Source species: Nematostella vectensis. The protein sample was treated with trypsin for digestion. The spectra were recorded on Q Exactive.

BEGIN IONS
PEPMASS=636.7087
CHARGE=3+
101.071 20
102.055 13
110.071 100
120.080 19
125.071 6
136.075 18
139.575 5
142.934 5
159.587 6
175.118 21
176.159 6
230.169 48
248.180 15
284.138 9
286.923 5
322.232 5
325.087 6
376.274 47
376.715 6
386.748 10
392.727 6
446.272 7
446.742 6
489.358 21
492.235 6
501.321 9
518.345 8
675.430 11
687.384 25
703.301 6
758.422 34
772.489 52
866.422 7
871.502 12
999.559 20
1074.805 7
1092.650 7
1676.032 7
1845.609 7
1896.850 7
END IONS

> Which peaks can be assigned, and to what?
376.274 = y1 +K[TMT6plex]; 489.358 = y2 +L; 675.430 = y3 +W; 772.489 = y4 +P; 386.748 = y4(2+); 501.321 = b3 +[TMT6plex]-ISA; 687.384 = b5 +AD; 758.422 = b6 +A; 871.502 = b7 +L; 999.559 = b8 +Q; 284.138 = int(PW); 101.071 = Imm-Q; 110.071 = Imm-H; 230.169 = intact tag

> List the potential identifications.
[TMT6plex]-ISAADALQHPWLK[TMT6plex] (near certain)

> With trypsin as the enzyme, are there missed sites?
No, none.

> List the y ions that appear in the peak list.
y1, y2, y3 and y4.

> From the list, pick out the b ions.
b3, b5, b6, b7 and b8.